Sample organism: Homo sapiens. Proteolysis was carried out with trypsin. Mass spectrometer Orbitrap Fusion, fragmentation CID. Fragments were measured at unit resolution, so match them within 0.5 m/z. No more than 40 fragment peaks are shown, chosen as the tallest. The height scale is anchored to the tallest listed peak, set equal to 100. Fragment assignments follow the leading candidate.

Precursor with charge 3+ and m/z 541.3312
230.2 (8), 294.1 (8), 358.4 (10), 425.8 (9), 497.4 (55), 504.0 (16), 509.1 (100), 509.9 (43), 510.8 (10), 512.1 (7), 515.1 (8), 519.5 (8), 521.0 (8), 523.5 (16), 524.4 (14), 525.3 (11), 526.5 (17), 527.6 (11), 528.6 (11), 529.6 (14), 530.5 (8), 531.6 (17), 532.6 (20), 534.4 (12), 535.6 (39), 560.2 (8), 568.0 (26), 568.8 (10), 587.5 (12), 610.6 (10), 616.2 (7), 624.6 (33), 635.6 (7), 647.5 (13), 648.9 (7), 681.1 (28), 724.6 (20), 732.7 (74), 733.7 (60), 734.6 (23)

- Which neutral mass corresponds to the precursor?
  1620.972 Da, the result of (m/z minus 1.00728) times 3.

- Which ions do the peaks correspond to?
  y(5)	616.2
b(1) +(tmt)-K(tmt)	587.5
b(4) 2+ +QYQ	504.0
b(5) 2+ +Q	568.0
b(6) 2+ +I	624.6
b(7) 2+ +I	681.1
b(8) 2+ +S	724.6
b(2) 2+ or y(3)-NH3	358.4
precursor-H2O 3+	535.6

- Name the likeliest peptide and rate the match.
  (tmt)-K(tmt)QYQQIISR - almost certain

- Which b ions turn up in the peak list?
  b1, b4, b5, b6, b7 and b8.